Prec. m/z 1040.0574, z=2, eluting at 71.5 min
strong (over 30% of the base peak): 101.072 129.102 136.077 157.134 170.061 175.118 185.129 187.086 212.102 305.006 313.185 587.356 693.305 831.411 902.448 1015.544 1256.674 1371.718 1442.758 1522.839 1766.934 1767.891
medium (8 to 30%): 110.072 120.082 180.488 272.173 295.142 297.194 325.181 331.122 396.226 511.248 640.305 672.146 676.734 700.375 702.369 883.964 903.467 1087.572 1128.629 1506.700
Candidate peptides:
1. ALQPGGLADQLLAEDGLIER | confident, 99%
PTMs: none
Monoisotopic mass: 2078.1008 Da
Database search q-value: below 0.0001
Measured neutral mass: 2078.100 Da
Fragment annotation: 175.12 y1, 587.36 y5, 702.37 y6, 831.41 y7, 902.45 y8, 1015.54 y9, 1128.63 y10, 1256.67 y11, 1371.72 y12, 1442.76 y13, 1766.93 y17, 883.96 y17^2+, 185.13 b2, 313.19 b3, 157.13 a2, 212.10 int. PGG, 396.23 int. LQPG, 511.25 int. PGGLAD, 101.07 imm Q

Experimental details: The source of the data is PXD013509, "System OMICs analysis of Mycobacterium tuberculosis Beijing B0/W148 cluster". Source organism: Mycobacterium tuberculosis. The sample: material: cells; medium: Middlebrook 7H9 with OADC; extract: whole-cell lysate, in-gel trypsin digest. Enzyme: trypsin. Tandem mass spectra were obtained on Q Exactive.